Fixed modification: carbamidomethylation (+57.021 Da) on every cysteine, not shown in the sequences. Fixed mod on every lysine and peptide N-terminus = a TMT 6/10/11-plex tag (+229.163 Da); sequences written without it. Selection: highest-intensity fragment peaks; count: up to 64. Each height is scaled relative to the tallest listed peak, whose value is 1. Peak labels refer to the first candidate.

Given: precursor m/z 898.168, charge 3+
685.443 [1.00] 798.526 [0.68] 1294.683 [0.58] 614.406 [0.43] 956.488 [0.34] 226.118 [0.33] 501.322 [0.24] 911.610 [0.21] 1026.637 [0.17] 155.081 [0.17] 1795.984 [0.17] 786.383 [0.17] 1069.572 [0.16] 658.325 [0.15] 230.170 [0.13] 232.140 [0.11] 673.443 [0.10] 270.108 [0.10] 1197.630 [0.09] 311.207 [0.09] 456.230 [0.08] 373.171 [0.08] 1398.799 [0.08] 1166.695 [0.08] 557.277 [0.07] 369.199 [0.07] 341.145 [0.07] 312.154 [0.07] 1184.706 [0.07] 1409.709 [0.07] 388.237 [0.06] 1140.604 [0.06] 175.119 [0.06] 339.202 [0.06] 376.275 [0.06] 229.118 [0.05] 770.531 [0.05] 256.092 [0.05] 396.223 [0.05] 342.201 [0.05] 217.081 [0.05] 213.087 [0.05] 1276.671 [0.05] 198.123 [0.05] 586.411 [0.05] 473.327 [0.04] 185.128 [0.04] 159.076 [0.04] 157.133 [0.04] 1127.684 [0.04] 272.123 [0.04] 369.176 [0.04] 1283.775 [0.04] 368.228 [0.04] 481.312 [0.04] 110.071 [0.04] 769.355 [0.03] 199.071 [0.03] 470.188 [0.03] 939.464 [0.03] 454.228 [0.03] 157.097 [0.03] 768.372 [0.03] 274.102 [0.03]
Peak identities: y1 (175.119) | y2 (232.140) | y3 (369.199) | y4 (456.230) | y5 (557.277) | y6 (658.325) | y7 (786.383) | y9 (956.488) | y10 (1069.572) | y11 (1140.604) | y12 (1197.630) | y13 (1294.683) | y14 (1409.709) | b2 (388.237) | b3 (501.322) | b4 (614.406) | b5 (685.443) | b6 (798.526) | b7 (911.610) | b8 (1026.637) | b9 (1127.684) | b10 (1184.706) | b11 (1283.775) | b12 (1398.799) | y7-H2O (768.372) | y7-NH3 (769.355) | y9-NH3 (939.464) | y13-H2O (1276.671) | b10-H2O (1166.695) | a3 (473.327) | a4 (586.411) | a6 (770.531) | int PG (155.081) | int GV (157.097) | int IA-CO (157.133) | int TG (159.076) | int IA (185.128) | int DT-H2O (199.071) | int DP (213.087) | int DT (217.081) | int PGA (226.118) | int LD (229.118) | int DTG-H2O (256.092) | int DPG (270.108) | int GVD (272.123) | int DTG (274.102) | int VDP (312.154) | int PGAL (339.202) | int DPGA (341.145) | int ILD (342.201) | int GVDP (369.176) | int DTGV (373.171) | int PGALG (396.223) | imm(H) (110.071) | intact tag (230.170)
Proposed peptides:
1. GTLIAILDTGVDPGALGLQTTSHGR (very high, 99%)
Mods: only the fixed ones
Formula: C114[13C]4H199N32[15N]O38
Monoisotopic mass: 2691.4758 Da
Bond coverage: 22 of 24
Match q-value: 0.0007
Protein: Tripeptidyl-peptidase 2 (NEMVEDRAFT_v1g176183, A7T1C0)
Location: 35-59
Organism: Nematostella vectensis
Neutral mass: 2691.482 Da

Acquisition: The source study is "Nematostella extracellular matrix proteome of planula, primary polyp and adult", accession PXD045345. Organism(s): Nematostella vectensis. Sample conditions: material: decellularized mesoglea (extracellular matrix). Enzyme: trypsin. Which instrument? Q Exactive.